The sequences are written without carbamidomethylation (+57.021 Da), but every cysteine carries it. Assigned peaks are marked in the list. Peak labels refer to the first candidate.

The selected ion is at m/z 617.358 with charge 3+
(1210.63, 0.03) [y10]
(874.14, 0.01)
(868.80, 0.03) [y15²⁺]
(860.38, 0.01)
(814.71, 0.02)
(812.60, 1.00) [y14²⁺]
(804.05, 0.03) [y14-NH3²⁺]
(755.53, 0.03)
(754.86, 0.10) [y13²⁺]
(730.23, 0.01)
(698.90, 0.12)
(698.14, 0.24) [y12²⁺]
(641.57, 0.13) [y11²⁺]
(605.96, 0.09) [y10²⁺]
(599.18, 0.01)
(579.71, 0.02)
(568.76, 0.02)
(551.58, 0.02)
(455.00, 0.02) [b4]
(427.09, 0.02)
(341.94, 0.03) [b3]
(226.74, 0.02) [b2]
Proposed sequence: LLDLNAPNIIVQNEKR (90%)
Mods: none; Formula: C81H140N24O25; Cleavages seen: 6 of 15; Order not shown by the fragments: P7-R16

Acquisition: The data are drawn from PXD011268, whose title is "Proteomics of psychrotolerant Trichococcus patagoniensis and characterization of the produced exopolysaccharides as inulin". Sample origin: Trichococcus patagoniensis. Experimental condition: strain: DSM 18806T; material: cells; treatment: growth at 30 °C; extract: French press lysate, in-gel tryptic digest; fraction: gel slice d. The peptides come from proteins digested with trypsin. Acquisition: CID on LTQ Orbitrap. Fragment masses are of low resolution, good to about 0.5 m/z.